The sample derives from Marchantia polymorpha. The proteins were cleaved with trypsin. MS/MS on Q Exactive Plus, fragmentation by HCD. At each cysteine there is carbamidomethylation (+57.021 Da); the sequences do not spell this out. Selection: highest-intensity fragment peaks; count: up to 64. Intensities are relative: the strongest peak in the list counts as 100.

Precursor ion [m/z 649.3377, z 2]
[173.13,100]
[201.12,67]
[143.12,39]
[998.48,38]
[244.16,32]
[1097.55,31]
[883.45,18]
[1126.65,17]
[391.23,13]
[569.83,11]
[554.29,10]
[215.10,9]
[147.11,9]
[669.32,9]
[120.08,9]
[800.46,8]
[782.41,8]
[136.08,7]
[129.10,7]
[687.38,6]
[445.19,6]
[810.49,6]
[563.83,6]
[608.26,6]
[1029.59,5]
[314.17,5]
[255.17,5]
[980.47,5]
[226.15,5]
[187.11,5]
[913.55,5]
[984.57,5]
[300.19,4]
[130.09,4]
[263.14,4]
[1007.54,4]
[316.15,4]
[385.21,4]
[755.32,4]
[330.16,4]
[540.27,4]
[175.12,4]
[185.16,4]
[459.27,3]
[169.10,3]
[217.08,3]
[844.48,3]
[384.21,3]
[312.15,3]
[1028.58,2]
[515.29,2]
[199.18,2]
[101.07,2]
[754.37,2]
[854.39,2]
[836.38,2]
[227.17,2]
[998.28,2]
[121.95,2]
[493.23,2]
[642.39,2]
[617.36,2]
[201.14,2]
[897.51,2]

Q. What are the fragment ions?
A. a2 at 173.13, b2 at 201.12, y8 at 998.48, y2 at 244.16, y9 at 1097.55, y7 at 883.45, y3 at 391.23, y4 at 554.29, int. VD at 215.10, y1 at 147.11, y5 at 669.32, immonium F at 120.08, y6 at 782.41, immonium Y at 136.08, y1-H2O at 129.10, int. DTLD at 445.19, y8-H2O at 980.47, y2-H2O at 226.15, int. VD-CO at 187.11, b3 at 300.19, y1-NH3 at 130.09, int. VDT at 316.15, int. DTL at 330.16, y9-H2O(2+) at 540.27, int. DT at 217.08, int. DTL-H2O at 312.15, int. TLDY at 493.23

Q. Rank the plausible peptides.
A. SLVDTLDYFPK
Confidence in the match: almost certain

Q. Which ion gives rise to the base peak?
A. At m/z 173.13: a2, corresponding to the first 2 residues (SL), charge 1+, minus CO.

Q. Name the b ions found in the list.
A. b2 and b3.